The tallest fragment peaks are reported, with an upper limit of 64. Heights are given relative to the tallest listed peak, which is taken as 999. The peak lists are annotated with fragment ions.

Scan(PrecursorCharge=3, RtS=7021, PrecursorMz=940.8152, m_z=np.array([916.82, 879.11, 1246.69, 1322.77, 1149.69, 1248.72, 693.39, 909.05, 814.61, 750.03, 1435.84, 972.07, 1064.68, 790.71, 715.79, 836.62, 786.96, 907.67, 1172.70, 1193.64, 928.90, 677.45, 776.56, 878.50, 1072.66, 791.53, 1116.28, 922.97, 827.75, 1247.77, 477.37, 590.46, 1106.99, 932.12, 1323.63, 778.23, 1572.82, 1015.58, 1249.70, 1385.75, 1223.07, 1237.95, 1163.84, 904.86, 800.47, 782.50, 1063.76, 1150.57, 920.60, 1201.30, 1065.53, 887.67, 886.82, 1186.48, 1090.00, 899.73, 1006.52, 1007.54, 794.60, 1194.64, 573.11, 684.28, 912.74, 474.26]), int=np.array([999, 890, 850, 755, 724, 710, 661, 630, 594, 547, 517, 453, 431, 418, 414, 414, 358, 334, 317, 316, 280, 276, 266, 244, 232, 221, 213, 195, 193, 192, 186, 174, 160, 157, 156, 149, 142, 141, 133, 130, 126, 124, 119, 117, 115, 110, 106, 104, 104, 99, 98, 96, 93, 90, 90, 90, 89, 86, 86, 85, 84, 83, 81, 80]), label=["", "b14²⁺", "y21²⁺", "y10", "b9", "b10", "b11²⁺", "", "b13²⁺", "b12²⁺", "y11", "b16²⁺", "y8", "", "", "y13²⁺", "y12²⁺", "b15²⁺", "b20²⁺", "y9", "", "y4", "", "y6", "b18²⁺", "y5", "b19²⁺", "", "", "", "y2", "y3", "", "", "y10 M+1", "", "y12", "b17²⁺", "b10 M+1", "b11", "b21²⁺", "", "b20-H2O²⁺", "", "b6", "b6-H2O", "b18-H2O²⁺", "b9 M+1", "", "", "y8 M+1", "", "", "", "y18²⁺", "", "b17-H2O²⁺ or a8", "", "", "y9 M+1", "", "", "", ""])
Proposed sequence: [+229.1629]-VPSEASFSDVHLEEGESNSLTK[+229.1629] 0.99
Modifications: a TMT 6/10/11-plex tag on the N-terminus and a TMT 6/10/11-plex tag on K22
Chemical formula: C116[13C]8H196N28[15N]2O44
Theoretical neutral mass: 2819.4231 Da
Bonds covered: 16 of 21
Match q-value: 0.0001
From protein: Conserved oligomeric Golgi complex subunit 3 (COG3, Q96JB2)
Protein's organism: Homo sapiens
Precursor neutral mass: 2819.424 Da

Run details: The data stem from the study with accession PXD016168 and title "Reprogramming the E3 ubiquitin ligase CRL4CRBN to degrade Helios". Taxon: Homo sapiens. Digested with trypsin. The mass spectrometer used was Orbitrap Fusion Lumos, with CID as the fragmentation method. Low-resolution MS/MS; allow 0.5 m/z on fragment masses.